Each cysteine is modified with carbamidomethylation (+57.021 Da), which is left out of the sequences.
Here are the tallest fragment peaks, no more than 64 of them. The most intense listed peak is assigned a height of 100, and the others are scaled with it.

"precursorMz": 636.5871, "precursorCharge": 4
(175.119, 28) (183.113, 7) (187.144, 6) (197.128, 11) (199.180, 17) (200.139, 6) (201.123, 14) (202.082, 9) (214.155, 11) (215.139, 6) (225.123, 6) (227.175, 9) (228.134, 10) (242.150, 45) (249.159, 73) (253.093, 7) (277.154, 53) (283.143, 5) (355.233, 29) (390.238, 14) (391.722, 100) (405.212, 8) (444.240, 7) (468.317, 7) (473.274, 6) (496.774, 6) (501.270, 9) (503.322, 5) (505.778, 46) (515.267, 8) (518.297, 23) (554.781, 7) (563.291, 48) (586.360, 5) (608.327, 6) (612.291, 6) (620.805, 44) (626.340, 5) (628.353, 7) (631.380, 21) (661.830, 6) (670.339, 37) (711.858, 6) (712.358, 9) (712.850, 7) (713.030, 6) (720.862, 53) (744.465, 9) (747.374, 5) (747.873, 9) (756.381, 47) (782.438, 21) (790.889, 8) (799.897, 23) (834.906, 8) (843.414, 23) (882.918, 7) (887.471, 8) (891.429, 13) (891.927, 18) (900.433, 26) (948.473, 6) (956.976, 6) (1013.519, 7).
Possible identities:
* YLIQLINSSATVDDIDHLSNRR (prob. 99%)
Mods: none
Formula: C109H179N33O37
Intensity explained: 90%
Backbone bonds with an ion: 15 of 21
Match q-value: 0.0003
Precursor neutral mass: 2542.319 Da
Order not fixed by the main ion series: Y1-L2, I15-D16, H17-R21
Peaks accounted for: {"175.119": "y1 +R", "782.438": "y6", "391.722": "y6^2+", "505.778": "y8^2+ +ID", "563.291": "y9^2+ +D", "620.805": "y10^2+ +D", "670.339": "y11^2+ +V", "720.862": "y12^2+ +T", "756.381": "y13^2+ +A", "799.897": "y14^2+ +S", "843.414": "y15^2+ +S", "900.433": "y16^2+ +N", "956.976": "y17^2+ +I", "1013.519": "y18^2+ +L", "277.154": "b2 +YL", "390.238": "b3 +I", "518.297": "b4 +Q", "631.380": "b5 +L", "744.465": "b6 +I", "515.267": "y4-NH3", "628.353": "y5-NH3", "496.774": "y8-H2O^2+", "554.781": "y9-NH3^2+", "612.291": "y10-NH3^2+", "661.830": "y11-NH3^2+", "711.858": "y12-H2O^2+", "747.374": "y13-H2O^2+", "747.873": "y13-NH3^2+", "790.889": "y14-H2O^2+", "834.906": "y15-NH3^2+", "891.429": "y16-H2O^2+", "891.927": "y16-NH3^2+", "501.270": "b4-NH3", "249.159": "a2", "183.113": "internal TV-H2O", "199.180": "internal LI-CO", "200.139": "internal IN-CO", "201.123": "internal TV", "202.082": "internal NS", "214.155": "internal IQ-CO", "227.175": "internal LI", "228.134": "internal IN", "242.150": "internal IQ", "253.093": "internal DH", "355.233": "internal LIQ", "468.317": "internal LIQL", "712.358": "y12-H2O^2+ M+1"}

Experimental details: The peptides come from proteins digested with trypsin. MS instrument: Q Exactive | fragmentation: HCD.